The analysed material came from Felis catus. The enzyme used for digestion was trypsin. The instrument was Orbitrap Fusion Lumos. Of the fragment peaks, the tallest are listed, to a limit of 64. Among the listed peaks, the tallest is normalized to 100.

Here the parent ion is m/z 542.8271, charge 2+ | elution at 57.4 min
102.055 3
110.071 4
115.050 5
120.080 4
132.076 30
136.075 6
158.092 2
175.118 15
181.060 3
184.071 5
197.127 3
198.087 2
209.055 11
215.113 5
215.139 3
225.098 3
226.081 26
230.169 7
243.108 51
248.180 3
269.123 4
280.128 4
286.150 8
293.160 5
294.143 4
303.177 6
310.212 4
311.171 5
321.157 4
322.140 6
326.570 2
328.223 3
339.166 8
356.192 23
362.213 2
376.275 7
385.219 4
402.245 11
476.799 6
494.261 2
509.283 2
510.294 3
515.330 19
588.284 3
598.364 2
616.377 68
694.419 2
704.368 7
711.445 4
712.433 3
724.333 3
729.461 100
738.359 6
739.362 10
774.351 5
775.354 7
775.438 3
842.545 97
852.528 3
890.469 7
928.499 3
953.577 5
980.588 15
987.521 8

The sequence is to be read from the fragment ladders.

The precursor appears at m/z 542.8271 with charge 2+; its neutral mass is 1083.640 Da.

Stepping through the y ions from the C-terminus, beginning from water plus a proton (19.018):
y1 175.118: +156.100 = R
y2 303.177: +128.059 = Q
y3 402.245: +99.068 = V
y4 515.330: +113.085 = L/I
y5 616.377: +101.047 = T
y6 729.461: +113.084 = L/I
y7 842.545: +113.084 = L/I
From: last y ion; to: whole peptide (MH+); difference: 242.10 = possibly N + Q

b series | from N-terminus | start H+ (1.007):
b2 243.108: +242.101 = possibly N + Q
b3 356.192: +113.084 = L/I

These steps get as far as <gap 242.101>LLTLVQR, leaving the gaps open. I and L are not distinguished.

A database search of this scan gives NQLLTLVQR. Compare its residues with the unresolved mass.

- NQ: calculated 242.102, observed 242.101
Its calculated mass is 1083.640 Da, and the precursor gives 1083.640.

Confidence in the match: near certain, 99%
Annotated peaks:
158.092 → y1-NH3
175.118 → y1
197.127 → LT-H2O internal
215.113 → a2
215.139 → LT internal
225.098 → b2-H2O
226.081 → b2-NH3
243.108 → b2
286.150 → y2-NH3
303.177 → y2
310.212 → LLT-H2O internal
328.223 → LLT internal
339.166 → b3-NH3
356.192 → b3
385.219 → y3-NH3
402.245 → y3
476.799 → y8-H2O^2+
515.330 → y4
598.364 → y5-H2O
616.377 → y5
711.445 → y6-H2O
712.433 → y6-NH3
729.461 → y6
842.545 → y7
953.577 → y8-NH3